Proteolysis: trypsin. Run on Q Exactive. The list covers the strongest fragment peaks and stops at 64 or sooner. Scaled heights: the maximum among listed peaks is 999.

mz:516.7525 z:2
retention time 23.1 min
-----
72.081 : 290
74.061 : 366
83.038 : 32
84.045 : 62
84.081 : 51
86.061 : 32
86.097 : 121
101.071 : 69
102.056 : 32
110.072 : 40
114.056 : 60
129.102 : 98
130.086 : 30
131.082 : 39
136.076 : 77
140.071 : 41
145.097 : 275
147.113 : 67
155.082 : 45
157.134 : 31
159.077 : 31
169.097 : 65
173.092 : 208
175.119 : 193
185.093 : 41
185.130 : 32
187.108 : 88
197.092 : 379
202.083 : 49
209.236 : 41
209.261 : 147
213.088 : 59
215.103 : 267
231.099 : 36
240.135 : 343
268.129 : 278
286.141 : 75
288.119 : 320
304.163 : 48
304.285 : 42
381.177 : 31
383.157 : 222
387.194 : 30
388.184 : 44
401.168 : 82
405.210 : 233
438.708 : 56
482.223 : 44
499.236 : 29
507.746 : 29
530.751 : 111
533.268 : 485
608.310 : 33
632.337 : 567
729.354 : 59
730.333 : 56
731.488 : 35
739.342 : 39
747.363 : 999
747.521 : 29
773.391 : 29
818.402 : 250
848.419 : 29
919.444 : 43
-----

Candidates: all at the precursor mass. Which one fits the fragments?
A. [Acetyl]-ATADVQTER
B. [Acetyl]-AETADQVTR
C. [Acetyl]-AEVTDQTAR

A = [Acetyl]-ATADVQTER.

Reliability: 0.99
What each peak is: [(72.081, "V immonium"), (74.061, "T immonium"), (84.045, "E-H2O immonium"), (86.061, "a1"), (101.071, "Q immonium"), (102.056, "E immonium"), (114.056, "b1"), (145.097, "internal TA-CO"), (155.082, "internal TA-H2O"), (173.092, "internal TA"), (175.119, "y1"), (187.108, "a2"), (197.092, "b2-H2O"), (213.088, "internal TE-H2O"), (215.103, "b2"), (231.099, "internal TE"), (268.129, "b3-H2O"), (286.141, "b3"), (288.119, "internal TAD"), (304.163, "y2"), (383.157, "b4-H2O"), (388.184, "y3-NH3"), (401.168, "b4"), (405.210, "y3"), (482.223, "b5-H2O"), (507.746, "precursor-H2O 2+"), (533.268, "y4"), (632.337, "y5"), (730.333, "y6-NH3"), (747.363, "y6"), (818.402, "y7"), (919.444, "y8")]